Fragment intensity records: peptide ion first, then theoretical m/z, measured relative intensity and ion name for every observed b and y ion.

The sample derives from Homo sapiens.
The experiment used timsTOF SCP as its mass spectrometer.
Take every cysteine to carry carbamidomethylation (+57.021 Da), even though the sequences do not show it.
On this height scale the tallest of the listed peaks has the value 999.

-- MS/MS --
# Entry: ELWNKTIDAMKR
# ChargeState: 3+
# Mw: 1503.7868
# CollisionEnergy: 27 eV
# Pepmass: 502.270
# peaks
1076.588(183) <y(9)>
1000.510(400) <b(8)>
962.545(400) <y(8)>
834.450(183) <y(7)>
772.399(366) <b(6)>
733.403(566) <y(6)>
671.351(641) <b(5)>
631.837(999) <y(10)++>
620.318(649) <y(5)>
543.256(508) <b(4)>
538.798(475) <y(9)++>
505.292(682) <y(4)>
481.776(608) <y(8)++>
443.245(907) <b(7)++>
434.254(475) <y(3)>
429.213(383) <b(3)>
417.729(433) <y(7)++>
310.663(599) <y(5)++>
303.214(516) <y(2)>
253.149(491) <y(4)++>

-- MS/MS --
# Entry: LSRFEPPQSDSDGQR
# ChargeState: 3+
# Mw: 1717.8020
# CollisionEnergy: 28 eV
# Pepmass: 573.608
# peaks
1086.481(252) <y(10)>
989.428(117) <y(9)>
955.500(432) <b(8)>
892.375(81) <y(8)>
803.366(495) <y(14)++>
764.317(567) <y(7)>
730.388(279) <b(6)>
680.312(720) <b(12)++>
677.285(198) <y(6)>
633.336(468) <b(5)>
562.258(801) <y(5)>
543.744(999) <y(10)++>
521.769(666) <b(9)++>
504.293(693) <b(4)>
495.218(621) <y(9)++>
478.253(558) <b(8)++>
475.226(513) <y(4)>
414.224(396) <b(7)++>
365.698(477) <b(6)++>
360.199(513) <y(3)>
357.224(495) <b(3)>
303.178(729) <y(2)>

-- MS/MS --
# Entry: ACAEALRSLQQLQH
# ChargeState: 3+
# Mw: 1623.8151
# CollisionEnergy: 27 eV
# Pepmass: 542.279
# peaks
853.453(509) <y(7)>
777.396(462) <y(13)++>
697.381(584) <y(12)++>
661.862(763) <y(11)++>
597.341(877) <y(10)++>
561.823(622) <y(9)++>
550.779(811) <b(10)++>
525.278(603) <y(4)>
505.281(622) <y(8)++>
432.155(170) <b(4)>
397.219(698) <y(3)>
284.135(999) <y(2)>

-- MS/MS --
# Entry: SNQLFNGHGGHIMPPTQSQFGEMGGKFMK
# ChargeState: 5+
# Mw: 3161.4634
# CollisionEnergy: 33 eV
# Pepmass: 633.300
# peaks
1346.623(365) <y(12)>
984.464(442) <y(9)>
885.421(932) <y(16)++>
836.895(423) <y(15)++>
798.400(432) <y(7)>
794.378(451) <b(15)++>
788.368(221) <y(14)++>
737.844(509) <y(13)++>
697.325(653) <b(13)++>
673.815(682) <y(12)++>
667.360(999) <y(6)>
610.338(538) <y(5)>
575.263(893) <b(11)++>
566.270(221) <y(10)++>
553.317(509) <y(4)>
492.736(605) <y(9)++>
443.225(202) <b(4)>
425.222(336) <y(3)>
399.704(874) <y(7)++>
334.183(490) <y(6)++>
330.141(519) <b(3)>
278.153(797) <y(2)>
202.082(615) <b(2)>